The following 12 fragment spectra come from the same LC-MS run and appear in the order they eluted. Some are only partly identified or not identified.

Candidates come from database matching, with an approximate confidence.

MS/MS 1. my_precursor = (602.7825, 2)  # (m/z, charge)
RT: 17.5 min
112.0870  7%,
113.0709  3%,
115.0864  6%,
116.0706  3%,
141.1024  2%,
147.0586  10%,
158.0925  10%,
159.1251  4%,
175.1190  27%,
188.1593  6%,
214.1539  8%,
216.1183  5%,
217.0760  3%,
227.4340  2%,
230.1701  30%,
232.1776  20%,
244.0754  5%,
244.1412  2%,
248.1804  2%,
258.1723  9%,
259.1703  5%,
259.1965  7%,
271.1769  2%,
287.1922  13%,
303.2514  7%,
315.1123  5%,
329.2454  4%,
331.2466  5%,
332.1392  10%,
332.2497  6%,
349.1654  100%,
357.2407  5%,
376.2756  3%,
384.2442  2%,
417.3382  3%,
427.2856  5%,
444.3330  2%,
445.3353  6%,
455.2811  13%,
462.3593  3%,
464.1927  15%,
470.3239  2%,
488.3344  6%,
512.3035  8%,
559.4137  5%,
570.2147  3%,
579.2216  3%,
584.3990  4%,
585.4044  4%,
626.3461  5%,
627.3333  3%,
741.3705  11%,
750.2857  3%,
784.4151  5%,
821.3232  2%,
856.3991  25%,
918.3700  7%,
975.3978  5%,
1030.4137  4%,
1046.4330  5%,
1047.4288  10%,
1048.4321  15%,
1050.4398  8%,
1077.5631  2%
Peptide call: [+229.1629]-GPAGNN[+0.9840]DC[+71.0371]R, 90%
From protein: Serine/arginine-rich splicing factor 1 (SRSF1, Q07955); Position in protein: 9-17; Precursor neutral mass: 1203.550 Da
Fragment matches:
ion	m/z
y1 +R	175.1190
y2 +C[+71.0371]	349.1654
y3 +D	464.1927
y4 +N[+0.9840]	579.2216
y6 +GN	750.2857
y7 +A	821.3232
y8 +P	918.3700
b1 +[+229.1629]-G	287.1922
b2 +P	384.2442
b3 +A	455.2811
b4 +G	512.3035
b5 +N	626.3461
b6 +N[+0.9840]	741.3705
b7 +D	856.3991
y1-NH3	158.0925
y2-NH3	332.1392
a1	259.1965
a3	427.2856
int PAGNN[+0.9840]D	570.2147
immonium R-NH3	112.0870
tag ion	230.1701

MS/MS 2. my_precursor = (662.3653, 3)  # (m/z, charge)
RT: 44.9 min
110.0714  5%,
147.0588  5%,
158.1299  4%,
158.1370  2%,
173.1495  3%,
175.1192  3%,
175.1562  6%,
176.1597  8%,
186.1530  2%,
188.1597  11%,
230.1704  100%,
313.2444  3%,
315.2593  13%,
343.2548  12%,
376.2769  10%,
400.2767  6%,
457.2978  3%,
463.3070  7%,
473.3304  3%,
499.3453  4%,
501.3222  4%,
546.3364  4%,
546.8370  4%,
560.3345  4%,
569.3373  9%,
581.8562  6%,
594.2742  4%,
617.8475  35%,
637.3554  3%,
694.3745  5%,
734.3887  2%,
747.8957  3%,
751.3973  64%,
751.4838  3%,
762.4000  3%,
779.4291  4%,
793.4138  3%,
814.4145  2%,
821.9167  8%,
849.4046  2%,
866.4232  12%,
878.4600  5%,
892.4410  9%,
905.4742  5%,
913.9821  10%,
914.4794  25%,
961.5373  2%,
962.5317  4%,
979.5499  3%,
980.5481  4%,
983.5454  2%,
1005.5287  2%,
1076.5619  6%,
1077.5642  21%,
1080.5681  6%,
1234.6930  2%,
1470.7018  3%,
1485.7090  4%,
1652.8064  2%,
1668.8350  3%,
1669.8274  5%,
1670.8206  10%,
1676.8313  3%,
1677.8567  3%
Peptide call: [+229.1629]-IGTSC[+71.0371]K[+229.1629]N[+0.9840]GGC[+71.0371]SK[+229.1629], 90%
From protein: Cysteine and histidine-rich domain-containing protein 1 (CHORDC1, Q9UHD1); Position in protein: 153-164; Precursor neutral mass: 1984.074 Da
Fragment matches:
ion	m/z
y1 +K[+229.1629]	376.2769
y2 +S	463.3070
y3 +C[+71.0371]	637.3554
y4 +G	694.3745
y5 +G	751.3973
y6 +N[+0.9840]	866.4232
y10++	793.4138
y11++ +G	821.9167
b1 +[+229.1629]-I	343.2548
b2 +G	400.2767
b3 +T	501.3222
b5 +SC[+71.0371]	762.4000
b6++ +K[+229.1629]	560.3345
b7 +N[+0.9840]	1234.6930
b7++	617.8475
y6-NH3	849.4046
a1	315.2593
a3	473.3304
tag ion	230.1704

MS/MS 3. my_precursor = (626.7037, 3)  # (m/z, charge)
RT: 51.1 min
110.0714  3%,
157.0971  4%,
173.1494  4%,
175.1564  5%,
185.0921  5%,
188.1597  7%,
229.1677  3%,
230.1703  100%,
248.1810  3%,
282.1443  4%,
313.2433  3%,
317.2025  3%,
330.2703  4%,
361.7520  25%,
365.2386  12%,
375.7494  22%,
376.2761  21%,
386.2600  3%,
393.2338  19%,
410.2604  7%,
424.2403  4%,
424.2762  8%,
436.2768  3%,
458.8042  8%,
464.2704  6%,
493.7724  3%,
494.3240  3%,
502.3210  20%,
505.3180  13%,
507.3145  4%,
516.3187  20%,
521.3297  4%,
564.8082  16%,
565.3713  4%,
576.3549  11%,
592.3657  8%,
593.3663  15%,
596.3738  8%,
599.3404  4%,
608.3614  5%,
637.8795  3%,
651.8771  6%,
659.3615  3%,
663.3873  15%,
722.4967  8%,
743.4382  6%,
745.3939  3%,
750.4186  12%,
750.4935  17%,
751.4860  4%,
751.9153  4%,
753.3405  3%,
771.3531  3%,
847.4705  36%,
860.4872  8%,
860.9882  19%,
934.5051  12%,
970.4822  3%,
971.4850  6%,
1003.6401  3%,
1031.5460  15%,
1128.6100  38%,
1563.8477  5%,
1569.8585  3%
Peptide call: [+229.1629]-YK[+229.1629]PPSPSSAEK[+229.1629], 99%
Molecular formula: C77[13C]12H143N16[15N]3O24; Precursor mass error: +1.4 ppm; From protein: Nucleoporin NUP188 (NUP188, Q5SRE5); Position in protein: 50-60; Precursor neutral mass: 1877.089 Da; Order taken from the database: none
Fragment matches:
ion	m/z
y1 +K[+229.1629]	376.2761
y2 +E	505.3180
y3 +A	576.3549
y4 +S	663.3873
y5 +S	750.4186
y6 +P	847.4705
y6++	424.2403
y7 +S	934.5051
y9 +PP	1128.6100
y9++	564.8082
y10++ +K[+229.1629]	743.4382
b1 +[+229.1629]-Y	393.2338
b2 +K[+229.1629]	750.4935
b2++	375.7494
b3++ +P	424.2762
b5++ +PS	516.3187
b7++ +PS	608.3614
b8++ +S	651.8771
b10++ +AE	751.9153
b5-H2O++	507.3145
a1	365.2386
a2	722.4967
int PS-CO	157.0971
int PS	185.0921
int PPS	282.1443
tag ion	230.1703

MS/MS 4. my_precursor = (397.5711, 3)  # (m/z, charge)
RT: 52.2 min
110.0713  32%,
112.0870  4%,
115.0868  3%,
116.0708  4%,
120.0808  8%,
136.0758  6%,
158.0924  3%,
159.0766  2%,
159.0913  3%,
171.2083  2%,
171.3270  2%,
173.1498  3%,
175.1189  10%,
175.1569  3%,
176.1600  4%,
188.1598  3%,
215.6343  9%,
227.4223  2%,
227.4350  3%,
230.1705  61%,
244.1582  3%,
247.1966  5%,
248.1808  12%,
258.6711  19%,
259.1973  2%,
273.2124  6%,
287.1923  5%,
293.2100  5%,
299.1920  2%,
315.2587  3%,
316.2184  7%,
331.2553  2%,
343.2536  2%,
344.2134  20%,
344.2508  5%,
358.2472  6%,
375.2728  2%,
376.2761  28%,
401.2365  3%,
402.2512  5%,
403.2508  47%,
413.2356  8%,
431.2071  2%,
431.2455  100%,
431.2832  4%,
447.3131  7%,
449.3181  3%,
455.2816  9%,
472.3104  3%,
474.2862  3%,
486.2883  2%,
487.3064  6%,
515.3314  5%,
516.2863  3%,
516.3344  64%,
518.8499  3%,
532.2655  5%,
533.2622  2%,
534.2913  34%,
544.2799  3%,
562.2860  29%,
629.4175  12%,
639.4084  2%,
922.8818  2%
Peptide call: [+229.1629]-GGSMLGT[-18.0106]K[+229.1629], 85%
Molecular formula: C46[13C]8H93N11[15N]2O14S; Precursor mass error: +1.7 ppm; From protein: ATP-dependent 6-phosphofructokinase, liver type (PFKL, P17858); Position in protein: 462-469; Precursor neutral mass: 1189.691 Da; Order taken from the database: G6-T7
Fragment matches:
ion	m/z
y1 +K[+229.1629]	376.2761
y3 +GT[-18.0106]	516.3344
y3++	258.6711
y4 +L	629.4175
b1 +[+229.1629]-G	287.1923
b2 +G	344.2134
b3 +S	431.2455
b4 +M	562.2860
b3-H2O	413.2356
b4-H2O	544.2799
a1	259.1973
a2	316.2184
a3	403.2508
a4	534.2913
tag ion	230.1705

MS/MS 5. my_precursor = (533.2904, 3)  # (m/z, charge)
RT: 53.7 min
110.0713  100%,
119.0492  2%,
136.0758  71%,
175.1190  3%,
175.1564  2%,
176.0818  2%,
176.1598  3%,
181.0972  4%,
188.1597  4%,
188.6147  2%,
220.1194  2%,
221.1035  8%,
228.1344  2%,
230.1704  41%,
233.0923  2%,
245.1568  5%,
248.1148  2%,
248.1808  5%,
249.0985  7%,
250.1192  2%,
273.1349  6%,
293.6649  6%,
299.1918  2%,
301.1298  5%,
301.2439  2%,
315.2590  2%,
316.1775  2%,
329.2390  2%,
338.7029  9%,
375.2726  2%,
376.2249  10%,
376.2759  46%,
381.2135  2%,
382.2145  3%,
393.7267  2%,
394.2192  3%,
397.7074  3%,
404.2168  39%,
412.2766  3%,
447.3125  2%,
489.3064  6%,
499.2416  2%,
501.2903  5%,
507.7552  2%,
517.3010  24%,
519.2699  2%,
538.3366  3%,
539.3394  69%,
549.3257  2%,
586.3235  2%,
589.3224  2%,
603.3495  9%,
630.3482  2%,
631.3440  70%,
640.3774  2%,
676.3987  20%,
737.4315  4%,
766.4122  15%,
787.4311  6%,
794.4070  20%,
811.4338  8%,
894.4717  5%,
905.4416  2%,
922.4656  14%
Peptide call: [+229.1629]-C[+71.0371]LNYQHYK[+229.1629], 90%
From protein: Heterogeneous nuclear ribonucleoprotein K (HNRNPK, P61978); Position in protein: 132-139; Precursor neutral mass: 1596.849 Da
Fragment matches:
ion	m/z
y1 +K[+229.1629]	376.2759
y2 +Y	539.3394
y3 +H	676.3987
y3++	338.7029
b1 +[+229.1629]-C[+71.0371]	404.2168
b2 +L	517.3010
b3 +N	631.3440
b4 +Y	794.4070
b5 +Q	922.4656
y4-NH3	787.4311
y4-NH3++	394.2192
b5-NH3	905.4416
a1	376.2249
a2	489.3064
a3	603.3495
a4	766.4122
a5	894.4717
int LN	228.1344
int HY-CO	273.1349
int HY	301.1298
immonium H	110.0713
immonium Y	136.0758
tag ion	230.1704

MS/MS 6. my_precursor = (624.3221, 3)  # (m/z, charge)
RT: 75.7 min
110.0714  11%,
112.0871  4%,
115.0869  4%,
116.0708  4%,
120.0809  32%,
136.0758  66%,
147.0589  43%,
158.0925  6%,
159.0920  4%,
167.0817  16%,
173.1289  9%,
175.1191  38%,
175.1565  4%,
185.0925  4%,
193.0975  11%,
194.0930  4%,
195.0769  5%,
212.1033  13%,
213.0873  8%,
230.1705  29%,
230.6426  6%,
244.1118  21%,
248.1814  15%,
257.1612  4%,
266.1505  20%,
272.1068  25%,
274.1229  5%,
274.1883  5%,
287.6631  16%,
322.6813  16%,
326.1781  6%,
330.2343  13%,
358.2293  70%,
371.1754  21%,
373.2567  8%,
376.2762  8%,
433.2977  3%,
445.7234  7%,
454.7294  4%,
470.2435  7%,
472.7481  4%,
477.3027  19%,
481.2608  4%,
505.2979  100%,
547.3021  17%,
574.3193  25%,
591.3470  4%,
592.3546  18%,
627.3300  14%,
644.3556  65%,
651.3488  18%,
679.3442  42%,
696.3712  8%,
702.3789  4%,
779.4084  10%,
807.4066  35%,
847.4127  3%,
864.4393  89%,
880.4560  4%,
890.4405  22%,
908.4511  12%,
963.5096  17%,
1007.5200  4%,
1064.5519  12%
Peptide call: [+229.1629]-QFC[+71.0371]QTVGYPC[+71.0371]VVR, 90%
From protein: Multifunctional protein CAD (CAD, P27708); Position in protein: 1076-1088; Precursor neutral mass: 1869.944 Da
Fragment matches:
ion	m/z
y1 +R	175.1191
y2 +V	274.1883
y3 +V	373.2567
y4 +C[+71.0371]	547.3021
y5 +P	644.3556
y5++	322.6813
y7 +GY	864.4393
y8 +V	963.5096
b1 +[+229.1629]-Q	358.2293
b2 +F	505.2979
b3 +C[+71.0371]	679.3442
b4 +Q	807.4066
b5 +T	908.4511
b6 +V	1007.5200
y1-NH3	158.0925
y2-NH3	257.1612
y5-NH3	627.3300
y7-NH3	847.4127
b5-H2O	890.4405
a1	330.2343
a2	477.3027
a3	651.3488
a4	779.4084
a5	880.4560
int PC[+71.0371]-CO	244.1118
int PC[+71.0371]	272.1068
int C[+71.0371]V	274.1229
int PC[+71.0371]V	371.1754
int PC[+71.0371]VV	470.2435
immonium R-NH3	112.0871
immonium F	120.0809
immonium Y	136.0758
tag ion	230.1705

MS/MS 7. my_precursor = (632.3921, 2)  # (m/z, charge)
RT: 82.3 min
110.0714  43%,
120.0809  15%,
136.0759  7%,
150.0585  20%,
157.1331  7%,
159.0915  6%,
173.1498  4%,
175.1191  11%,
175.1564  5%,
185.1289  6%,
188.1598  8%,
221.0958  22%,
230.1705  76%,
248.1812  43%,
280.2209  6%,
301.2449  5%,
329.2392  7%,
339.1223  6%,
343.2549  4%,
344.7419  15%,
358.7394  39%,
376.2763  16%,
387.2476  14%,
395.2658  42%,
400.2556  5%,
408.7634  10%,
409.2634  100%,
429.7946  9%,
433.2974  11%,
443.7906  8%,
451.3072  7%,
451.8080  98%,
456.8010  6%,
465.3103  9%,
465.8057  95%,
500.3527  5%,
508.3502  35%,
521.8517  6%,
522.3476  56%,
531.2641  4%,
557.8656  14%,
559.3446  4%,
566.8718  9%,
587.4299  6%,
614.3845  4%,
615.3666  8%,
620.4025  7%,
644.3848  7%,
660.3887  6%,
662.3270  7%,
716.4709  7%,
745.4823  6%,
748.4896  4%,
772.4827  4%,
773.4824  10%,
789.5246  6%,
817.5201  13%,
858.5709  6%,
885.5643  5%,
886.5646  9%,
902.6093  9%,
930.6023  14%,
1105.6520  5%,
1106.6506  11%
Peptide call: no confident match
Precursor neutral mass: 1262.770 Da

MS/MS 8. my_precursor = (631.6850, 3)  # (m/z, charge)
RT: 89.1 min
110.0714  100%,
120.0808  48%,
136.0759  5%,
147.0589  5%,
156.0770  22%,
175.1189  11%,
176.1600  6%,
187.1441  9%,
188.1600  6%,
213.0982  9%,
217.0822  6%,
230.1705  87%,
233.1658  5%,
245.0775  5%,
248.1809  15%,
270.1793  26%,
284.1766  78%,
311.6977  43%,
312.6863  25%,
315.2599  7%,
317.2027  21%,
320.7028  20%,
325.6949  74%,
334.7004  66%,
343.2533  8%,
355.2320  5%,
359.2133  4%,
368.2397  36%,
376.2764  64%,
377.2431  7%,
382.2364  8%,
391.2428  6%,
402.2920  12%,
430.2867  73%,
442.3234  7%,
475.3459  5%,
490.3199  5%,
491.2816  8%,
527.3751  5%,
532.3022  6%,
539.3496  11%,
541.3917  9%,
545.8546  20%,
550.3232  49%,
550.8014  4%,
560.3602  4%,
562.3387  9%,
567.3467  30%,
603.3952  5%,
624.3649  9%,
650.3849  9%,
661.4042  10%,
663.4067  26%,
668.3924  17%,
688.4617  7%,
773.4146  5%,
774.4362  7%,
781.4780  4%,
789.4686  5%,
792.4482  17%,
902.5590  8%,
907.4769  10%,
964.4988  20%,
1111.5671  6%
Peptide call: [+229.1629]-SLHTLFGDELC[+71.0371]K[+229.1629] with an M+1 precursor, 90%
From protein: Albumin (ALB, P02769); Position in protein: 89-100; Precursor neutral mass: 1892.033 Da (M+1 peak)
Fragment matches:
ion	m/z
y1 +K[+229.1629]	376.2764
y2 +C[+71.0371]	550.3232
y3 +L	663.4067
y4 +E	792.4482
y5 +D	907.4769
y6 +G	964.4988
y7 +F	1111.5671
b1 +[+229.1629]-S	317.2027
b2 +L	430.2867
b3 +H	567.3467
b3++	284.1766
b4 +T	668.3924
b4++	334.7004
b5 +L	781.4780
b5++	391.2428
b8++ +FGD	550.8014
y4-H2O	774.4362
b4-H2O	650.3849
b4-H2O++	325.6949
b5-H2O++	382.2364
a2	402.2920
a3	539.3496
int DE-CO	217.0822
int DE	245.0775
immonium H	110.0714
immonium F	120.0808
tag ion	230.1705

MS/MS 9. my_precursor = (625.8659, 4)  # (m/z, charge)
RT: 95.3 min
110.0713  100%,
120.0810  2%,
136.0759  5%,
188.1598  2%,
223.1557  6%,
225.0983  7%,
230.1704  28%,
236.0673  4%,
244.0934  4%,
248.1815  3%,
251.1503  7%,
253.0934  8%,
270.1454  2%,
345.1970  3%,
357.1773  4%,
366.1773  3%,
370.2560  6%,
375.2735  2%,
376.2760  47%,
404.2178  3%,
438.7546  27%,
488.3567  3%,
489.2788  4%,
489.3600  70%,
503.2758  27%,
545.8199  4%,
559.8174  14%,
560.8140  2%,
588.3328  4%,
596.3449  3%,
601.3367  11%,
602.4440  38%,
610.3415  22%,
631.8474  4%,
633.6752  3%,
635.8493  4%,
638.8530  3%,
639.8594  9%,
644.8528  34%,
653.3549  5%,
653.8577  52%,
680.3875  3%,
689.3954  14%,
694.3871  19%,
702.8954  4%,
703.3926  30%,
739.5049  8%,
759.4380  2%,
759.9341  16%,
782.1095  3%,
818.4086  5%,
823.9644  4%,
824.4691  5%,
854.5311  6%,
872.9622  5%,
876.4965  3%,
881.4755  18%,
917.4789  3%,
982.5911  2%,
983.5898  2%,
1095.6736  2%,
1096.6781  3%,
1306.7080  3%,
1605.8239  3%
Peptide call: [+229.1629]-C[+71.0371]K[+229.1629]DEITSVLQDHLIK[+229.1629], 90%
From protein: E3 ubiquitin-protein ligase listerin (LTN1, O94822); Position in protein: 186-200; Precursor neutral mass: 2499.434 Da
Fragment matches:
ion	m/z
y1 +K[+229.1629]	376.2760
y2 +I	489.3600
y3 +L	602.4440
y4 +H	739.5049
y4++	370.2560
y5 +D	854.5311
y6 +Q	982.5911
y7 +L	1095.6736
b1 +[+229.1629]-C[+71.0371]	404.2178
b3 +K[+229.1629]D	876.4965
b3++	438.7546
b4++ +E	503.2758
b5++ +I	559.8174
b6++ +T	610.3415
b7 +S	1306.7080
b7++	653.8577
b8++ +V	703.3926
b9++ +L	759.9341
b10++ +Q	823.9644
b11++ +D	881.4755
b12+++ +H	633.6752
b6-H2O++	601.3367
b7-H2O++	644.8528
b8-H2O++	694.3871
b11-NH3++	872.9622
int HL-CO	223.1557
int DH-CO	225.0983
int QD	244.0934
int HL	251.1503
int DH	253.0934
int LQD	357.1773
int DHL	366.1773
immonium H	110.0713
tag ion	230.1704
b10++ 13C	824.4691
y6 13C	983.5898
y7 13C	1096.6781

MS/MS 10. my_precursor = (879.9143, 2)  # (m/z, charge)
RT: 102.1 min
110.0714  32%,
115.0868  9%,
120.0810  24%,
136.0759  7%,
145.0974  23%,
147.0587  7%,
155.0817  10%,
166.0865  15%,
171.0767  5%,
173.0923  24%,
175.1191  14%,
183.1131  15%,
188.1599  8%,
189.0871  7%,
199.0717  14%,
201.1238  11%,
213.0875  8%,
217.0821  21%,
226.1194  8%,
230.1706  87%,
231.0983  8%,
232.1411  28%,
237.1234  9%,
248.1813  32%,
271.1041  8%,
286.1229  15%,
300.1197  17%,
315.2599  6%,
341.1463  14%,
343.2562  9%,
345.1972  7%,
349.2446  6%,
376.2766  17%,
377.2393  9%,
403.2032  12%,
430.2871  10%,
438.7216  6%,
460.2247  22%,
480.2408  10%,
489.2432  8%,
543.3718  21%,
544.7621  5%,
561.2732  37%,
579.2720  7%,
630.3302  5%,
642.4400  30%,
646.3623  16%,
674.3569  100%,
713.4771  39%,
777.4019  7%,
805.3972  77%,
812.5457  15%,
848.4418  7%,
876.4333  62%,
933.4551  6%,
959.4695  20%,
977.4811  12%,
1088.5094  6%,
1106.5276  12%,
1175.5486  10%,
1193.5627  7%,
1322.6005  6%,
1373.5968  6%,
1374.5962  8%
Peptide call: [+229.1629]-DDTIMATESEVTAF, 90%
Molecular formula: C72[13C]4H120N15[15N]O29S; Precursor mass error: -5.2 ppm; From protein: Adenosine kinase (ADK, P55263); Position in protein: 286-299; Precursor neutral mass: 1757.814 Da; Order taken from the database: V11-T12
Fragment matches:
ion	m/z
y1 +F	166.0865
y2 +A	237.1234
b1 +[+229.1629]-D	345.1972
b2 +D	460.2247
b3 +T	561.2732
b4 +I	674.3569
b5 +M	805.3972
b6 +A	876.4333
b7 +T	977.4811
b8 +E	1106.5276
b9 +S	1193.5627
b10 +E	1322.6005
b7-H2O	959.4695
b8-H2O	1088.5094
b9-H2O	1175.5486
a4	646.3623
a5	777.4019
a6	848.4418
immonium F	120.0810
tag ion	230.1706

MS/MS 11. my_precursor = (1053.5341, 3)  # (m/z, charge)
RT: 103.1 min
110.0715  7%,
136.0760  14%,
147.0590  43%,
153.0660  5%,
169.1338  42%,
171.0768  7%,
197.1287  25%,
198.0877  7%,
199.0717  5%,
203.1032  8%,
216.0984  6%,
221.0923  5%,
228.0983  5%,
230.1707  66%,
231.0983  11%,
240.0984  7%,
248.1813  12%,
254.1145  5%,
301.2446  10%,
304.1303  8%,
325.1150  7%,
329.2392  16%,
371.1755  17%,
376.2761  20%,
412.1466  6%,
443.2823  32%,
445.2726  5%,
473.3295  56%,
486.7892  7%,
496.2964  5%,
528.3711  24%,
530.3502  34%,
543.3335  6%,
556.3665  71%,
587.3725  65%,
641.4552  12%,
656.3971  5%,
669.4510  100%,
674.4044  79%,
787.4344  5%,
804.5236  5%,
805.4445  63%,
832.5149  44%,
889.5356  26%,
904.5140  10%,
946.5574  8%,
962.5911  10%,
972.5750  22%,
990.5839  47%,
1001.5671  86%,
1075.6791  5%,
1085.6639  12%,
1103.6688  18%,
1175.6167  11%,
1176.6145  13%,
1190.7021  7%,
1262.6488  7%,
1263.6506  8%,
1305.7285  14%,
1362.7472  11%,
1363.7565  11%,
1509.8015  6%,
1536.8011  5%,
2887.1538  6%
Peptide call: [+229.1629]-VNLIYGTISDGC[+71.0371]TEQSC[+71.0371]PVMSGGPK[+229.1629] with an M+2 precursor, 90%
From protein: MOB kinase activator 3A (MOB3A, Q96BX8); Position in protein: 72-96; Precursor neutral mass: 3157.580 Da (M+2 peak)
Fragment matches:
ion	m/z
y1 +K[+229.1629]	376.2761
y2 +P	473.3295
y3 +G	530.3502
y4 +G	587.3725
y5 +S	674.4044
y6 +M	805.4445
y7 +V	904.5140
y8 +P	1001.5671
y9 +C[+71.0371]	1175.6167
y10 +S	1262.6488
b1 +[+229.1629]-V	329.2392
b2 +N	443.2823
b3 +L	556.3665
b4 +I	669.4510
b5 +Y	832.5149
b6 +G	889.5356
b7 +T	990.5839
b8 +I	1103.6688
b9 +S	1190.7021
b10 +D	1305.7285
b11 +G	1362.7472
b12 +C[+71.0371]	1536.8011
y5-H2O	656.3971
y6-H2O	787.4344
b7-H2O	972.5750
b8-H2O	1085.6639
a1	301.2446
a3	528.3711
a4	641.4552
a5	804.5236
a7	962.5911
a8	1075.6791
int PV-CO	169.1338
int PV	197.1287
int QS-H2O	198.0877
int TE-CO	203.1032
int QS	216.0984
int YG	221.0923
int TE	231.0983
int C[+71.0371]PV	371.1755
immonium Y	136.0760
tag ion	230.1707
y9 13C	1176.6145
y10 13C	1263.6506
b11 13C	1363.7565

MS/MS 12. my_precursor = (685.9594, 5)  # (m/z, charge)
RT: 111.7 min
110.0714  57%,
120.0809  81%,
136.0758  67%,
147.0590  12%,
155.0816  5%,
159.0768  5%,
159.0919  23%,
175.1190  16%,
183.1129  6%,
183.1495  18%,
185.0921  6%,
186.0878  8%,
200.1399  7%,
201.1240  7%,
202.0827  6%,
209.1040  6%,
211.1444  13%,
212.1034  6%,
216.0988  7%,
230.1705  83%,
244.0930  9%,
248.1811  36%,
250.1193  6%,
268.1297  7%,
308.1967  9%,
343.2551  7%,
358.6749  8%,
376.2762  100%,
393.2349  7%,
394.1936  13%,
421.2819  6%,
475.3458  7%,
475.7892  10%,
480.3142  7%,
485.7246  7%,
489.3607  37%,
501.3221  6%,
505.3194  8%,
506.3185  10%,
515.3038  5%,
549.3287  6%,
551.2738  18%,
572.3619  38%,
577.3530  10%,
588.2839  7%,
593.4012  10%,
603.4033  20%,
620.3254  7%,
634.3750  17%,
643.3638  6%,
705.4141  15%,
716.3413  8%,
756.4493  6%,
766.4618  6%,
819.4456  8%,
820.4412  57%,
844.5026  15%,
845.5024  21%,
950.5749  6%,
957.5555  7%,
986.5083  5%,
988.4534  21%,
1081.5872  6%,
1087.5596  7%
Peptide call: [+229.1629]-VTAAIASNIWAAYDRNGNQAFNEDNLK[+229.1629] with an M+1 precursor, 40% / [+229.1629]-VTAAIASNIWAAYDRN[+0.9840]GNQAFNEDNLK[+229.1629], 15%
The extra dalton could be deamidation or an isotope peak.
Precursor neutral mass: 3424.761 Da (M+1 peak)
Fragment matches (best match):
ion	m/z
y1 +K[+229.1629]	376.2762
y2 +L	489.3607
y3 +N	603.4033
b3 +[+229.1629]-VTA	501.3221
b4 +A	572.3619
b8	957.5555
immonium F	120.0809
immonium Y	136.0758
immonium W	159.0919
tag ion	230.1705

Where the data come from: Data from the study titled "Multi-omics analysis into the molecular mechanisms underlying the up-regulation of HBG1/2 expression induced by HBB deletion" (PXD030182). Source species: Homo sapiens. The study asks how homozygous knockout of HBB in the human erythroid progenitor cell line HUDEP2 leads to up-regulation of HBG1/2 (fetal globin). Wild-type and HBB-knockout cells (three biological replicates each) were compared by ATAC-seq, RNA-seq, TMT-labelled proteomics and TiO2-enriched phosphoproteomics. Conditions of this sample: strain: HUDEP2; material: cells; mixed conditions: wild type and HBB knockout. Digestion of the proteins employed trypsin. Fragmentation was carried out by HCD, with LTQ Orbitrap as the instrument.